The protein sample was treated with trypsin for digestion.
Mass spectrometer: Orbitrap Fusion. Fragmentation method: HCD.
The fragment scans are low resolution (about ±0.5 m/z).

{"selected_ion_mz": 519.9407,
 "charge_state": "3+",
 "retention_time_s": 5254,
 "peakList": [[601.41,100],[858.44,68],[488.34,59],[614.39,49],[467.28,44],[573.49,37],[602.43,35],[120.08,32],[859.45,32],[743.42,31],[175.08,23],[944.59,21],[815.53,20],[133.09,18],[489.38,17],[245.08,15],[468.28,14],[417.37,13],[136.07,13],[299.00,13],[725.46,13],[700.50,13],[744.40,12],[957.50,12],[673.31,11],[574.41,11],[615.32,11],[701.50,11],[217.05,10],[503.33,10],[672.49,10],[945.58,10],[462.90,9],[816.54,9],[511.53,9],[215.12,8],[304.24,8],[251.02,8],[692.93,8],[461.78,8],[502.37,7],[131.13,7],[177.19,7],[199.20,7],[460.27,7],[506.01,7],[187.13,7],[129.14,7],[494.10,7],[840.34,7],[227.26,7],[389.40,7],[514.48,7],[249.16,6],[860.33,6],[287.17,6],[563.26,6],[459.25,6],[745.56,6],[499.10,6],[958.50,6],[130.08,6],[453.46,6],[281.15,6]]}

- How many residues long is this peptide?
  Its length is 12 residues.

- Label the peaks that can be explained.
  {"imm. F": 120.08, "a1": 129.14, "imm. Y": 136.07, "y1": 175.08, "y2 or b2": 304.24, "a3": 389.40, "b3": 417.37, "y3": 467.28, "y3 isotope": 468.28, "b4": 488.34, "b4 isotope": 489.38, "a5": 573.49, "b5": 601.41, "b5 isotope": 602.43, "y4": 614.39, "y4 isotope": 615.32, "b6": 700.50, "y5-H2O": 725.46, "y5": 743.42, "y5 isotope": 744.40, "b7": 815.53, "b7 isotope": 816.54, "y6": 858.44, "y6 isotope": 859.45, "b8": 944.59, "b8 isotope": 945.58, "y7": 957.50, "y7 isotope": 958.50}

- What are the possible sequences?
  RFIALVDEFYER (99%)

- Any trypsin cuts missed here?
  1 missed, following R1.